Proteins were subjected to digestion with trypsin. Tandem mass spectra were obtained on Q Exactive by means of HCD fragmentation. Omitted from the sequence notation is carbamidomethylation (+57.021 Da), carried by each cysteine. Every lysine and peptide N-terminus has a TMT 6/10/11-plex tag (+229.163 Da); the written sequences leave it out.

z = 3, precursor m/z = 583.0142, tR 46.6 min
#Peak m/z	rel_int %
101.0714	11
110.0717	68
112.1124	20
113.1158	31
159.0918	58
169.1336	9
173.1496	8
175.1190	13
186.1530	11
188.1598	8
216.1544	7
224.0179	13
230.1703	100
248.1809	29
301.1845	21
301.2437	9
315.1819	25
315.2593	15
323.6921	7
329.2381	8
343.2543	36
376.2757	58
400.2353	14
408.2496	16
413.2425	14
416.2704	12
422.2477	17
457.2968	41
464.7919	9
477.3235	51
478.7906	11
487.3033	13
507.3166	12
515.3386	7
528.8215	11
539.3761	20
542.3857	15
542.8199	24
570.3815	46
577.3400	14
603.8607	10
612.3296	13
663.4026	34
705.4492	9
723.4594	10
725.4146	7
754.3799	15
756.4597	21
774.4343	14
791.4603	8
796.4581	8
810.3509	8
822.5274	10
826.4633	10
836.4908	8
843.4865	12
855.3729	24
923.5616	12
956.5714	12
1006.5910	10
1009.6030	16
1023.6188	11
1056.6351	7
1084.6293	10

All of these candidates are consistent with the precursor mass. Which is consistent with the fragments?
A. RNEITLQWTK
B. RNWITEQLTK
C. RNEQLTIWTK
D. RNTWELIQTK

Answer: A

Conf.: confident, 99%
Ions assigned:
| m/z | ion |
|---|---|
| 101.07 | imm. Q |
| 159.09 | imm. W |
| 230.17 | intact tag |
| 315.18 | b3^2+ |
| 323.69 | y3-17^2+ |
| 376.28 | y1 |
| 413.24 | b5-18^2+ |
| 422.25 | b5^2+ |
| 477.32 | y2 |
| 478.79 | b6^2+ |
| 542.82 | b7^2+ |
| 577.34 | p-17^3+ |
| 612.33 | b3-17 |
| 663.40 | y3 |
| 725.41 | b4-17 |
| 774.43 | y4-17 |
| 791.46 | y4 |
| 826.46 | b5-17 |
| 843.49 | b5 |
| 956.57 | b6 |
| 1056.64 | a7 |
| 1084.63 | b7 |